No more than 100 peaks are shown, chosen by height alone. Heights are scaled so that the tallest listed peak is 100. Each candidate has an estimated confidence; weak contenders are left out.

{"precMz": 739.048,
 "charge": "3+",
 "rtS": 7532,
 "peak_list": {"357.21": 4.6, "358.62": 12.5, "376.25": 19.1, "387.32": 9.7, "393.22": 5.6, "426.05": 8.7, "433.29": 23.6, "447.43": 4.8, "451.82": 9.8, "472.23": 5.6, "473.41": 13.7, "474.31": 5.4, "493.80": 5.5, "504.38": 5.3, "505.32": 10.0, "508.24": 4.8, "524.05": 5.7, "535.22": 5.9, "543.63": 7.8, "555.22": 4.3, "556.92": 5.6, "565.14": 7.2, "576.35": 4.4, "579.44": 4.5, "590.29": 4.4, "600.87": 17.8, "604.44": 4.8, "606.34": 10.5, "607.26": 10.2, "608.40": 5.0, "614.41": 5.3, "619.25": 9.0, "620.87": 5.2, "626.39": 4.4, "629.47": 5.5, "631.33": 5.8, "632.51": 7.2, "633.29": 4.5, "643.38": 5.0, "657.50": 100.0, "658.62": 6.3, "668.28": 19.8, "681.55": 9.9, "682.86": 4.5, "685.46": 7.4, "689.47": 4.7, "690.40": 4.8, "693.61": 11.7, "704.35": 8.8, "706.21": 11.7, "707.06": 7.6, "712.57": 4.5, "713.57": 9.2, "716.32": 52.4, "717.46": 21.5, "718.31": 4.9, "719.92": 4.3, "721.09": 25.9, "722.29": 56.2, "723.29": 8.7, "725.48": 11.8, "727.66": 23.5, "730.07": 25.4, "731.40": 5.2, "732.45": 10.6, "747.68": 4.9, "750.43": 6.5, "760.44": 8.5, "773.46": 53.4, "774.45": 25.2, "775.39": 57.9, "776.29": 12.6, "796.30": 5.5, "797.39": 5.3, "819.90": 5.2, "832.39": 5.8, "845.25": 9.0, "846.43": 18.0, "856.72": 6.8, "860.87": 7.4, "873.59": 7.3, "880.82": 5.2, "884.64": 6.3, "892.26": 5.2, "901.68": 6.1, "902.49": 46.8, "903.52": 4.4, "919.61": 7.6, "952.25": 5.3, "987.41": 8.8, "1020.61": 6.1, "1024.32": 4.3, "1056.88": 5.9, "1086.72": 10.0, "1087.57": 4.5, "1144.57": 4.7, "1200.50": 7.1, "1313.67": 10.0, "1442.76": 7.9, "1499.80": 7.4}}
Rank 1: (+229.16)-MDAEVPDVNIEGPD(+57.02)AK(+229.16) (prob. 0.70)
Precursor neutral mass: 2214.122 Da
Explained peaks:
657.50 b10++
775.39 b5
722.29 b11++
773.46 y5
716.32 y4
902.49 y6
721.09 y11++
774.45 y5 iso1
717.46 y4 iso1
376.25 y1
600.87 b9++
776.29 b5 iso1
358.62 y4++
1313.67 b10
451.82 y6++
387.32 y5++
619.25 y3
987.41 b7
1442.76 b11
1499.80 b12
1200.50 b9
750.43 b12++
447.43 y2
903.52 y6 iso1

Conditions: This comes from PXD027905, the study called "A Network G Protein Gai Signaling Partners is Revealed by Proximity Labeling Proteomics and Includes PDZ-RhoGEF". Sample organism: Homo sapiens. The study used BioID2 proximity labeling in intact cells to find proteins that selectively interact with the GTP-bound (active) form of Gαi1. Biotinylated proteins from cells expressing BioID2-tagged Gαi1 constructs, including a constitutively active mutant, were compared by TMT 10-plex quantitative proteomics. All conditions are multiplexed in one pooled, fractionated sample. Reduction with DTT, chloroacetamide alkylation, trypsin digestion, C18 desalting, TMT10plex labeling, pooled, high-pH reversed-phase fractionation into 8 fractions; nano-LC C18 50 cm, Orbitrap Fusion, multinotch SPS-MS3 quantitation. Protease for the digest: trypsin. Acquisition: CID on Orbitrap Fusion. MS2 resolution: low (0.5 m/z tolerance).